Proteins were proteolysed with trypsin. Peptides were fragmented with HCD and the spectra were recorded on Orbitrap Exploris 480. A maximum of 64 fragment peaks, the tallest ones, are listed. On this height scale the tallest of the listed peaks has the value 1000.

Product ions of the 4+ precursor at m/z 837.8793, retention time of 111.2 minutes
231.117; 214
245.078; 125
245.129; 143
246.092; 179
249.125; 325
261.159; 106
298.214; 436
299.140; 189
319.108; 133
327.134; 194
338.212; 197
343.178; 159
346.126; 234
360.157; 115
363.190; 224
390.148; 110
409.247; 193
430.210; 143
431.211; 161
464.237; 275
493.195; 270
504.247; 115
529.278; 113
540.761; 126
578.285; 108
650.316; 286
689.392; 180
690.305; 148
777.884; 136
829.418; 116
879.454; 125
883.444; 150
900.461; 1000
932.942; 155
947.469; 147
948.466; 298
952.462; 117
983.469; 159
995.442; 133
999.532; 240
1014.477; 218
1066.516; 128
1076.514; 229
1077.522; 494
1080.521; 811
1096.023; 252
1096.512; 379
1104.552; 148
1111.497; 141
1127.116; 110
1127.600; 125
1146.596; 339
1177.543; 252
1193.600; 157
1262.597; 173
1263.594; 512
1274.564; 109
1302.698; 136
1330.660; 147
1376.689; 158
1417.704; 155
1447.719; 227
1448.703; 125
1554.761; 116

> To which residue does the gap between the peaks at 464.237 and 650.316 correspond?
Gap 186.079: tryptophan (W), residue mass 186.079.

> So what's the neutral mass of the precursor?
First m/z − 1.00728, then × 4: 3347.488 Da.

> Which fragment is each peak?
- b2-H2O, 231.117
- b2, 249.125
- int. GM[Oxidation]N, 319.108
- int. TED, 346.126
- b3-H2O, 360.157
- y3, 363.190
- int. GM[Oxidation]NA, 390.148
- int. PFW, 431.211
- y4, 464.237
- b4, 493.195
- y8 2+, 540.761
- y5, 650.316
- y12 2+, 777.884
- y14 2+, 932.942
- y7, 983.469
- y15 2+, 1014.477
- y8, 1080.521
- y16 2+, 1096.023
- y17 2+, 1177.543
- y9, 1193.600
- y10, 1330.660
- y11, 1417.704
- y12, 1554.761

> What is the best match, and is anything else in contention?
#1 FTEDIGM[Oxidation]NAYYYYFHSHLPFWWTSEK [almost certain]